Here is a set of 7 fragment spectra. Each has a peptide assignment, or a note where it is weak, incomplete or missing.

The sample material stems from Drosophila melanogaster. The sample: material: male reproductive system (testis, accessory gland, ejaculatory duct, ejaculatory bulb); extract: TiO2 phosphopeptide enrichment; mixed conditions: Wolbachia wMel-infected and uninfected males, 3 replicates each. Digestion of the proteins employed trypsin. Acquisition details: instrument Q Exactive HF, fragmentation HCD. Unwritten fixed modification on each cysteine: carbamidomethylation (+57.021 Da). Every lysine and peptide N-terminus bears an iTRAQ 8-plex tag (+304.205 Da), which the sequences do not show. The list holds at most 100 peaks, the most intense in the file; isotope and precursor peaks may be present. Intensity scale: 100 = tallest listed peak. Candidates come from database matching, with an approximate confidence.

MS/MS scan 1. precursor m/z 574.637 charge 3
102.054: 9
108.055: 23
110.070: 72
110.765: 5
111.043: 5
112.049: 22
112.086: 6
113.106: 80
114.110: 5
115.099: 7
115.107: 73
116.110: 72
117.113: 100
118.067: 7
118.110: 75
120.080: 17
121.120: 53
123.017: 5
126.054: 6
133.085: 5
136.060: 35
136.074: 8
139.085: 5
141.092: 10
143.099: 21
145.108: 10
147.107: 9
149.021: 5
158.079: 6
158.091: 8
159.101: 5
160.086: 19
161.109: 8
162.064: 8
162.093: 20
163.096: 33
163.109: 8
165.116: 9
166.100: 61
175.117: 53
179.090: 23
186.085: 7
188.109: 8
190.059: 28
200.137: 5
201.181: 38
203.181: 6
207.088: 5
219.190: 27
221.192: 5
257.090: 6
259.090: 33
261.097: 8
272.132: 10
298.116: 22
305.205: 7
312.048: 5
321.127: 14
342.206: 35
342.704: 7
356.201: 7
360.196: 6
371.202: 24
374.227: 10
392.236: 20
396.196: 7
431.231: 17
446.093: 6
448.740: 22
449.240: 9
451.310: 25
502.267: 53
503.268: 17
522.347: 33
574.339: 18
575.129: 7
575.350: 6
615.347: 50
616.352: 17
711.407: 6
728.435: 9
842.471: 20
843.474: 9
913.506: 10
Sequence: SIS(ph)HANLLAAANR
Confidence: high
Other possibilities: nothing close
Intensity explained: 52%
Measured neutral mass: 1720.889 Da
Residues the ladder does not order: I2-H4, A11-N12
Peaks accounted for: 110.070 (imm H); 112.086 (imm R-NH3); 113.106 (reporter ion); 114.110 (reporter ion); 115.107 (reporter ion); 116.110 (reporter ion); 117.113 (reporter ion); 118.110 (reporter ion); 121.120 (reporter ion); 158.091 (y1-NH3); 175.117 (y1); 272.132 (y2-NH3); 356.201 (b4-H3PO4^2); 360.196 (y3); 392.236 (b1); 396.196 (b4-H2O^2); 431.231 (y4); 448.740 (b6-H3PO4^2); 449.240 (b6-H3PO4^2 isotope); 502.267 (y5); 503.268 (y5 isotope); 615.347 (y6); 616.352 (y6 isotope); 711.407 (b4-H3PO4); 728.435 (y7); 842.471 (y8); 843.474 (y8 isotope); 913.506 (y9)

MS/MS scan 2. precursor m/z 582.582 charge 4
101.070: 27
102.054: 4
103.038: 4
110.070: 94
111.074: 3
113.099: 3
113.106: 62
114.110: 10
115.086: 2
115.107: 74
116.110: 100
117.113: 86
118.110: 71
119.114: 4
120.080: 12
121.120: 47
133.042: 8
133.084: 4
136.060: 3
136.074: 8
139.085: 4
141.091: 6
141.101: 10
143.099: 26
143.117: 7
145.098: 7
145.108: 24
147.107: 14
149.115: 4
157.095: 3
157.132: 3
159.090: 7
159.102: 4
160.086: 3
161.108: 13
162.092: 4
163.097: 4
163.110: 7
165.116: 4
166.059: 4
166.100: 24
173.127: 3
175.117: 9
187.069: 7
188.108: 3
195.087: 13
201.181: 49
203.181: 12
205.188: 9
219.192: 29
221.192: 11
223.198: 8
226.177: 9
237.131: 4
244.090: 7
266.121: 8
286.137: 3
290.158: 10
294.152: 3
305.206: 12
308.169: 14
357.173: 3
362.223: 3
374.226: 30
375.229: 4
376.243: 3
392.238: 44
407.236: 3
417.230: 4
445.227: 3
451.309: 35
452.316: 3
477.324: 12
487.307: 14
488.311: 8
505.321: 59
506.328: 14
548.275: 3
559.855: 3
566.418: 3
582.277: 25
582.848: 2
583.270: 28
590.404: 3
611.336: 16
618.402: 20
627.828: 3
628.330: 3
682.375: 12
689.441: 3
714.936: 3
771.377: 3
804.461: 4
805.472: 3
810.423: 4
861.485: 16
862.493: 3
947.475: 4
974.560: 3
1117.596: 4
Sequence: SLIADGLVHGIHQACK
Confidence: very high
Other possibilities: nothing close
Intensity explained: 63%
Measured neutral mass: 2326.299 Da
Residues the ladder does not order: G10-H12
Peaks accounted for: 101.070 (imm Q); 110.070 (imm H); 111.074 (imm H isotope); 113.106 (reporter ion); 114.110 (reporter ion); 115.107 (reporter ion); 116.110 (reporter ion); 117.113 (reporter ion); 118.110 (reporter ion); 119.114 (reporter ion); 121.120 (reporter ion); 133.042 (imm C(cam)); 244.090 (ADG internal); 286.137 (DGL internal); 294.152 (VHG internal); 305.206 (cleaved tag); 308.169 (HGI internal); 357.173 (IADG internal); 392.238 (b1); 407.236 (GLVH internal); 445.227 (HGIH internal); 451.309 (y1); 452.316 (y1 isotope); 477.324 (a2); 487.307 (b2-H2O); 488.311 (b2-H2O isotope); 505.321 (b2); 506.328 (b2 isotope); 590.404 (a3); 611.336 (y2); 618.402 (b3); 627.828 (y8^2); 628.330 (y8^2 isotope); 682.375 (y3); 689.441 (b4); 804.461 (b5); 810.423 (y4); 861.485 (b6); 862.493 (b6 isotope); 974.560 (b7); 1117.596 (y7)

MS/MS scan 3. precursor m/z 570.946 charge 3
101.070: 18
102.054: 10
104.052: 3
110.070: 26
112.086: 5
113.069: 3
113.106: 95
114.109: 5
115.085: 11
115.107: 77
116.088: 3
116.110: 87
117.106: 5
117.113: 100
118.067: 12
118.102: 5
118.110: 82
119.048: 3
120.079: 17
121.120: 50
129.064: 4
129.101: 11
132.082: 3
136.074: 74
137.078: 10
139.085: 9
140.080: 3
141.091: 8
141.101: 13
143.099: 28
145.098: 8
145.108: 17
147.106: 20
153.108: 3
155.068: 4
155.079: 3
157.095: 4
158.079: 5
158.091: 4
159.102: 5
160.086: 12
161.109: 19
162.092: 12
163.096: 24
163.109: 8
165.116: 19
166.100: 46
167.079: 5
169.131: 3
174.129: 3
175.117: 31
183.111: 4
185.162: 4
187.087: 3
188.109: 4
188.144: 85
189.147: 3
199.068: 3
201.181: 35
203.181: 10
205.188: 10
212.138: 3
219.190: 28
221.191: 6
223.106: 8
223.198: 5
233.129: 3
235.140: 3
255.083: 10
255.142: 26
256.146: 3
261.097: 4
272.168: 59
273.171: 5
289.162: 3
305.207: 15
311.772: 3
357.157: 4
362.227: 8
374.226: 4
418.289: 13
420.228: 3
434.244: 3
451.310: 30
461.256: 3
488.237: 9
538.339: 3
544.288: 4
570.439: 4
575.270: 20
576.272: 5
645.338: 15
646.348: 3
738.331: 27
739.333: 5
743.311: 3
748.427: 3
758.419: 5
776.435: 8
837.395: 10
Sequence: S(ph)STTLVYSSEPR
Confidence: low
Other possibilities: SSTT(ph)LVYSSEPR - very low; SST(ph)TLVYSSEPR - very low; SS(ph)TTLVYSSEPR - very low
These differ only in where the modification sits.
Measured neutral mass: 1709.816 Da
Peaks accounted for for the first candidate: 102.054 (imm E); 112.086 (imm R-NH3); 113.106 (reporter ion); 114.109 (reporter ion); 115.107 (reporter ion); 116.110 (reporter ion); 117.106 (reporter ion); 117.113 (reporter ion); 118.102 (reporter ion); 118.110 (reporter ion); 121.120 (reporter ion); 136.074 (imm Y); 137.078 (imm Y isotope); 158.091 (y1-NH3); 175.117 (y1); 255.142 (y2-NH3); 256.146 (y2-NH3 isotope); 272.168 (y2); 273.171 (y2 isotope); 305.207 (cleaved tag); 461.256 (b2-H3PO4); 488.237 (y4); 575.270 (y5); 576.272 (y5 isotope); 738.331 (y6); 739.333 (y6 isotope); 743.311 (b4-H2O); 776.435 (b5-H3PO4); 837.395 (y7)

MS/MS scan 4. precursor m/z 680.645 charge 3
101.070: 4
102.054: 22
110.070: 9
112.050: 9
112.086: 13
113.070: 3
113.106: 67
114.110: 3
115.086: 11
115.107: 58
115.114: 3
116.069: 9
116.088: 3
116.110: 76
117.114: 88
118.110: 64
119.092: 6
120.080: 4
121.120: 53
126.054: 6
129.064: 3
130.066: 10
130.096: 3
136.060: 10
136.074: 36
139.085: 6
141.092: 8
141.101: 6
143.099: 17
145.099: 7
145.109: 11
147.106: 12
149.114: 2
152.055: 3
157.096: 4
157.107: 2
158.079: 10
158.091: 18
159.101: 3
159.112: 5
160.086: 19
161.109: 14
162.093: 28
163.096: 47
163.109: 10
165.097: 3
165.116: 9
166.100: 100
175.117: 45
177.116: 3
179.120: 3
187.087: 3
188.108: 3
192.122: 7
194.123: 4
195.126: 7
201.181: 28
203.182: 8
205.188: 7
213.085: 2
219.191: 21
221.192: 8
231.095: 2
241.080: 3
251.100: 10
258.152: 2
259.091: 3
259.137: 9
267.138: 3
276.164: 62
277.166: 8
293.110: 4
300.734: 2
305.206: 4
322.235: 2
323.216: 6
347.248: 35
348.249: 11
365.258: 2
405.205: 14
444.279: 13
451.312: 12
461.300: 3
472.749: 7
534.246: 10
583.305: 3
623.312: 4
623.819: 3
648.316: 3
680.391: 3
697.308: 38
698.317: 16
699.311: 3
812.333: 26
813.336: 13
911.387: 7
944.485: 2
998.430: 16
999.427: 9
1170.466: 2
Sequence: RLS(ph)EGDSVDYEETR
Confidence: very high
Other possibilities: nothing close
Intensity explained: 55%
Measured neutral mass: 2038.913 Da
Residues the ladder does not order: R1-D6, S7-V8
Peaks accounted for: 102.054 (imm E); 112.086 (imm R-NH3); 113.106 (reporter ion); 114.110 (reporter ion); 115.107 (reporter ion); 115.114 (reporter ion); 116.110 (reporter ion); 117.114 (reporter ion); 118.110 (reporter ion); 121.120 (reporter ion); 136.074 (imm Y); 157.107 (y1-H2O); 158.091 (y1-NH3); 175.117 (y1); 258.152 (y2-H2O); 259.137 (y2-NH3); 276.164 (y2); 277.166 (y2 isotope); 405.205 (y3); 472.749 (b6-H3PO4^2); 534.246 (y4); 623.312 (b9-H3PO4^2); 623.819 (b9-H3PO4^2 isotope); 697.308 (y5); 698.317 (y5 isotope); 812.333 (y6); 813.336 (y6 isotope); 998.430 (y8); 999.427 (y8 isotope)

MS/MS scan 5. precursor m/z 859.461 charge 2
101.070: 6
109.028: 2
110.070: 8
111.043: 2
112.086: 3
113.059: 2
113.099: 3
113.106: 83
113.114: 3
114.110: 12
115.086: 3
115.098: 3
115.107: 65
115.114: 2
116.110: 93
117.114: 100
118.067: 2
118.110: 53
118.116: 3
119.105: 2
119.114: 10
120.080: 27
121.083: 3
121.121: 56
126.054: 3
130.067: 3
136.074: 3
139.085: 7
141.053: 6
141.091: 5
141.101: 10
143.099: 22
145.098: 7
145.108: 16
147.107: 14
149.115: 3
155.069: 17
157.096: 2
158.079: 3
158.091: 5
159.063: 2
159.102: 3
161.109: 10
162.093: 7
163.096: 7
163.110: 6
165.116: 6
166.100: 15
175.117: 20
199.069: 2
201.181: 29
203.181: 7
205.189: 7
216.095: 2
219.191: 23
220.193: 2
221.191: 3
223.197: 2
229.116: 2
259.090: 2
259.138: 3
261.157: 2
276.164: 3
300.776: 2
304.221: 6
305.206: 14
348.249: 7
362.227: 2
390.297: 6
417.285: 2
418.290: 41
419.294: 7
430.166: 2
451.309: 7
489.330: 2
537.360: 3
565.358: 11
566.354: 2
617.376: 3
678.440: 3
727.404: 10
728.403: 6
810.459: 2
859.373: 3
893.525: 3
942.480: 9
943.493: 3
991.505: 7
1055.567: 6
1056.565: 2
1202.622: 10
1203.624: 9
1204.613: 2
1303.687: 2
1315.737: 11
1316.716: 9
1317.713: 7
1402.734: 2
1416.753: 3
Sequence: LFISQPS(ph)TLATR
Confidence: low
Other possibilities: LFISQPST(ph)LATR - very low
These differ only in where the modification sits.
Measured neutral mass: 1716.907 Da
Peaks accounted for for the first candidate: 101.070 (imm Q); 112.086 (imm R-NH3); 113.106 (reporter ion); 113.114 (reporter ion); 114.110 (reporter ion); 115.107 (reporter ion); 115.114 (reporter ion); 116.110 (reporter ion); 117.114 (reporter ion); 118.110 (reporter ion); 118.116 (reporter ion); 119.105 (reporter ion); 119.114 (reporter ion); 121.121 (reporter ion); 158.091 (y1-NH3); 175.117 (y1); 259.138 (y2-NH3); 276.164 (y2); 305.206 (cleaved tag); 390.297 (a1); 418.290 (b1); 419.294 (b1 isotope); 537.360 (a2); 565.358 (b2); 678.440 (b3); 727.404 (y7-H3PO4); 728.403 (y7-H3PO4 isotope); 810.459 (prec-H3PO4^2); 893.525 (b5); 942.480 (y9-H3PO4); 1055.567 (y10-H3PO4); 1056.565 (y10-H3PO4 isotope); 1202.622 (y11-H3PO4); 1203.624 (y11-H3PO4 isotope)

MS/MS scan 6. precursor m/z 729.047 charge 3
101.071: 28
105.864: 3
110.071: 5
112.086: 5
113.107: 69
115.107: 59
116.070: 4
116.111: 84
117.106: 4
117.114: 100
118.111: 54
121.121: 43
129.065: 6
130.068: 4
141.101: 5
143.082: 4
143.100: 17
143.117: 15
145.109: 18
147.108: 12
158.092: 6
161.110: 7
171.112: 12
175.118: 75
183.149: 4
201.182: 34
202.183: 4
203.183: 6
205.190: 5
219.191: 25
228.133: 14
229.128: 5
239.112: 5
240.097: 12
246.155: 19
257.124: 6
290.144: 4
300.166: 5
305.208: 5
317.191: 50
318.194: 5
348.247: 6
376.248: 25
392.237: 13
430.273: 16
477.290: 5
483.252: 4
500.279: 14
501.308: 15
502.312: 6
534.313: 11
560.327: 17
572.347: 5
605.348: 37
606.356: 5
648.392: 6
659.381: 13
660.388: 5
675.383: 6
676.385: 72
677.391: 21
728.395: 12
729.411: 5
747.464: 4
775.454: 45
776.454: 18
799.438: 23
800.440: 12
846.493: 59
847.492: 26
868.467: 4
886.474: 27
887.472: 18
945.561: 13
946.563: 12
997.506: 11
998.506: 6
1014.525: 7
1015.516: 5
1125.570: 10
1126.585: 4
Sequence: ATGAAVAVQQSAS(ph)SAAIAAR
Confidence: high
Other possibilities: nothing close
Intensity explained: 80%
Measured neutral mass: 2184.119 Da
Residues the ladder does not order: Q9-S13
Peaks accounted for: 101.071 (imm Q); 112.086 (imm R-NH3); 113.107 (reporter ion); 115.107 (reporter ion); 116.111 (reporter ion); 117.106 (reporter ion); 117.114 (reporter ion); 118.111 (reporter ion); 121.121 (reporter ion); 129.065 (GA internal); 143.082 (AA internal); 143.117 (AV-CO internal); 158.092 (y1-NH3); 171.112 (AV internal); 175.118 (y1); 228.133 (VQ internal); 229.128 (y2-NH3); 246.155 (y2); 257.124 (QQ internal); 300.166 (y3-NH3); 305.208 (cleaved tag); 317.191 (y3); 318.194 (y3 isotope); 348.247 (a1); 376.248 (b1); 430.273 (y4); 477.290 (b2); 501.308 (y5); 502.312 (y5 isotope); 534.313 (b3); 572.347 (y6); 605.348 (b4); 606.356 (b4 isotope); 648.392 (a5); 659.381 (y7); 660.388 (y7 isotope); 676.385 (b5); 677.391 (b5 isotope); 747.464 (a6); 775.454 (b6); 776.454 (b6 isotope); 799.438 (y9-H3PO4); 800.440 (y9-H3PO4 isotope); 846.493 (b7); 847.492 (b7 isotope); 886.474 (y10-H3PO4); 887.472 (y10-H3PO4 isotope); 945.561 (b8); 946.563 (b8 isotope); 1014.525 (y11-H3PO4)

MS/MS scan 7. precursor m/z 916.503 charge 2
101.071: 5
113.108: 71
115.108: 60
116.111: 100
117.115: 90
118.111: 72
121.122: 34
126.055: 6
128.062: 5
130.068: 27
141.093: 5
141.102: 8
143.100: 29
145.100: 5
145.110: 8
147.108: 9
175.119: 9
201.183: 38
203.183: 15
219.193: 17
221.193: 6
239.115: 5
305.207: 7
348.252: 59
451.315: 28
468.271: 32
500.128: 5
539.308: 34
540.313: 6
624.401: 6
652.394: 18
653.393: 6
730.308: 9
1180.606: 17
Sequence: YALPPGYEADK
Confidence: high
Other possibilities: nothing close
Intensity explained: 67%
Measured neutral mass: 1830.991 Da
Residues the ladder does not order: P4-D10
Peaks accounted for: 113.108 (reporter ion); 115.108 (reporter ion); 116.111 (reporter ion); 117.115 (reporter ion); 118.111 (reporter ion); 121.122 (reporter ion); 451.315 (y1); 468.271 (b1); 539.308 (b2); 540.313 (b2 isotope); 624.401 (a3); 652.394 (b3); 653.393 (b3 isotope); 1180.606 (y8)